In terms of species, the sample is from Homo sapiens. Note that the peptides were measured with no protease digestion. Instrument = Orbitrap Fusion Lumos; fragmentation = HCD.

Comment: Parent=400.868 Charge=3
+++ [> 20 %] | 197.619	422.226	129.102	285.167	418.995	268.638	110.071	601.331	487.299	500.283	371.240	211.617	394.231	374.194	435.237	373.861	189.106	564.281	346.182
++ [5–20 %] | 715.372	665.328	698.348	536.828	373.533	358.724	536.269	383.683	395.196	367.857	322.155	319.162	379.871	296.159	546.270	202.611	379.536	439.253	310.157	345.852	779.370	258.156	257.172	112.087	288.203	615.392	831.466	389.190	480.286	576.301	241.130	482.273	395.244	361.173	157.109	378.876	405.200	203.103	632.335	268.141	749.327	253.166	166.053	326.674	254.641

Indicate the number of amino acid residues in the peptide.
The peptide has 9 residues.

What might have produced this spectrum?
#1 RQHNTEIRM(+15.99): confident

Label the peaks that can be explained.
y1	166.053
y2	322.155
y3	435.237
y4	564.281
y5	665.328
y6	779.370
b2	285.167
b3	422.226
b3++	211.617
b4	536.269
b4++	268.638
b5++	319.162
b6++	383.683
y2-CH4SO	258.156
y3-CH4SO	371.240
y4-CH4SO	500.283
y4-H2O	546.270
y5-CH4SO	601.331
y6-CH4SO	715.372
b2-NH3	268.141
b3-NH3	405.200
b3-H2O++	202.611
b3-NH3++	203.103
b5-H2O++	310.157
b6-NH3	749.327
a2	257.172
a3	394.231
precursor-CH4SO+++	379.536
precursor-NH3+++	395.196
immonium H	110.071
immonium R-NH3	112.087
precursor-CH4SO+++ isotope	379.871

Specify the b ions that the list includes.
b2, b3, b4, b5 and b6.

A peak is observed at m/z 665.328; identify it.
The ion observed at m/z 665.328 is y5. It represents the last 5 residues (TEIRM), charge 1+.

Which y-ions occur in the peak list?
y1, y2, y3, y4, y5 and y6.